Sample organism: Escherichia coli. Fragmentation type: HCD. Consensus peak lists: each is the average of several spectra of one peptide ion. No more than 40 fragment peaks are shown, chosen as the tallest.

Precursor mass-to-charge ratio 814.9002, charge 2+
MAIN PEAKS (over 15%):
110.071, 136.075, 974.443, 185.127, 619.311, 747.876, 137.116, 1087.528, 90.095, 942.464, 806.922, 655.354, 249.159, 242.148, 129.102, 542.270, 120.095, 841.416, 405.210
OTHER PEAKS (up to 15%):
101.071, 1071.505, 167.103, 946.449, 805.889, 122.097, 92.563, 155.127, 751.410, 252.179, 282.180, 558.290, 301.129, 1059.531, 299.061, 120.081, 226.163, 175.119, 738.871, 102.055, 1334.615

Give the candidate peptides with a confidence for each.
1. IYDR(+10.01)ETGEIHYGR(+10.01) 99%

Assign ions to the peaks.
110.071 imm H | 136.075 imm Y | 974.443 b(8) | 185.127 y(1) | 619.311 y(10) 2+ | 1087.528 b(9) | 942.464 y(8) | 655.354 y(5) | 249.159 a(2) | 242.148 y(2) | 542.270 y(4) | 841.416 y(7) | 405.210 y(3) | 1071.505 y(9) | 946.449 a(8) | 805.889 p-H2O 2+ | 558.290 b(4) | 301.129 int HY | 1059.531 a(9) | 102.055 imm E

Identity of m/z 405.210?
Peak m/z 405.210 -> y(3): the last 3 residues (YGR), charge 1+.

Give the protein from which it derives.
2,3,4,5-tetrahydropyridine-2,6-dicarboxylate N-succinyltransferase (dapD, P0A9D8), residues 214 to 226.